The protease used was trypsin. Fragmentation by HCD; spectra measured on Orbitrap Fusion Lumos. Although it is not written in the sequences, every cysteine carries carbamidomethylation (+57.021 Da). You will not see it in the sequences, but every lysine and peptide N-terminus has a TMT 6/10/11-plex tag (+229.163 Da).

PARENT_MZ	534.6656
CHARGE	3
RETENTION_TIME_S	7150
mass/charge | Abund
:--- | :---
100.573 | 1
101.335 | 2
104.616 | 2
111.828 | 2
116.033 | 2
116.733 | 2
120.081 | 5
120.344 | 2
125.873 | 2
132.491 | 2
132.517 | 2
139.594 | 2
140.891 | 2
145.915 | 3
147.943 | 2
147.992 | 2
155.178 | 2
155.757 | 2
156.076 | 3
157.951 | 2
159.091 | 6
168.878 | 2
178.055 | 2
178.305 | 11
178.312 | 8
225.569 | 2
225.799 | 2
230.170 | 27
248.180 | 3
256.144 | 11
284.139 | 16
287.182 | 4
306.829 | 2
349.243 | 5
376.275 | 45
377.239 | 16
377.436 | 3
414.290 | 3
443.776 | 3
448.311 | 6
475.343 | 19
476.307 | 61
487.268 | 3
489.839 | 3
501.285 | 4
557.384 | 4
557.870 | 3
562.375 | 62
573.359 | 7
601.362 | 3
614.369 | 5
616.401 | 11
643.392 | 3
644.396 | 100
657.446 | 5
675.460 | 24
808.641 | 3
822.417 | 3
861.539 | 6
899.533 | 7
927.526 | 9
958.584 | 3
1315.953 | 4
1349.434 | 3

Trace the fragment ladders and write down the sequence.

Given a precursor m/z of 534.6656 and a charge of 3+, the neutral mass equals 1600.975 Da.

The y series goes from the C-terminus, and its starting value is water plus a proton (19.018):
y1 376.275: +357.257 = K(+229.16)
y2 475.343: +99.068 = V
y3 562.375: +87.032 = S
y4 675.460: +113.085 = L/I
y5 861.539: +186.079 = W
y6 958.584: +97.045 = P
MH+ exceeds the last y ion by 643.40, corresponding to unidentified residues

With a proton (1.007) as the starting point, the b ladder from the N-terminus reads:
b1 377.239: +376.232 = F with the terminal +229.16
b2 476.307: +99.068 = V
b3 573.359: +97.052 = P
b4 644.396: +71.037 = A
b6 927.526: +283.130 = possibly P + W (order not shown)

Assigned peptide FVPAPWLSVK, theoretical mass 1600.975 Da. The masses do not tell L from I, so that choice is not read from the ladders.

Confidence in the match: 0.99
Marked peaks: 376.275: y1, 475.343: y2, 562.375: y3, 675.460: y4, 861.539: y5, 958.584: y6, 377.239: b1, 476.307: b2, 573.359: b3, 644.396: b4, 927.526: b6, 657.446: y4-18, 349.243: a1, 448.311: a2, 616.401: a4, 899.533: a6, 256.144: int. PW-28, 284.139: int. PW, 120.081: imm F, 159.091: imm W, 230.170: whole tag